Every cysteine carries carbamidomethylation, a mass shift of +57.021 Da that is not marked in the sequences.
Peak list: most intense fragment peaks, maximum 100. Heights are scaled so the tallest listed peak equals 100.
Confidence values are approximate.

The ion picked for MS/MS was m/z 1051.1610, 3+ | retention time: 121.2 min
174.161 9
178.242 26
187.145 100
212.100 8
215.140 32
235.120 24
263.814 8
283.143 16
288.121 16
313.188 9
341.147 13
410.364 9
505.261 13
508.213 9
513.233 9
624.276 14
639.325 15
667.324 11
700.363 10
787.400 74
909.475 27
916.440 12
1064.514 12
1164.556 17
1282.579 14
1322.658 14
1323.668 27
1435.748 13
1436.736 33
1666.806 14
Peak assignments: a2 187.145; b2 215.140; PGQ internal 283.143; ADT internal 288.121; y4 505.261; PGQTE internal 513.233; y11^2 639.325; y7 787.400; y8 916.440; y10 1164.556
Peptide candidates:
1) TIADTAQAESDFVHTEGTITFEPGQTEQK	60%
Measured neutral mass: 3150.461 Da

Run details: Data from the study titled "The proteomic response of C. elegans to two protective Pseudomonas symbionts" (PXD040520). Sample origin: Caenorhabditis elegans. The study asks how two protective Pseudomonas isolates from the natural C. elegans microbiota change the host proteome. Wild-type worms were raised on peptone-free medium plates with lawns of P. lurida MYb11, P. fluorescens MYb115 or the control E. coli OP50, and were harvested as young adults, with four biological replicates per diet. Sample conditions: material: whole body; genotype: wild type; treatment: Pseudomonas lurida MYb11; time: 12 h post L4 (young adult); medium: peptone-free medium plates. Protein cleavage by trypsin. Note that the data were acquired on Orbitrap Fusion Lumos with HCD fragmentation.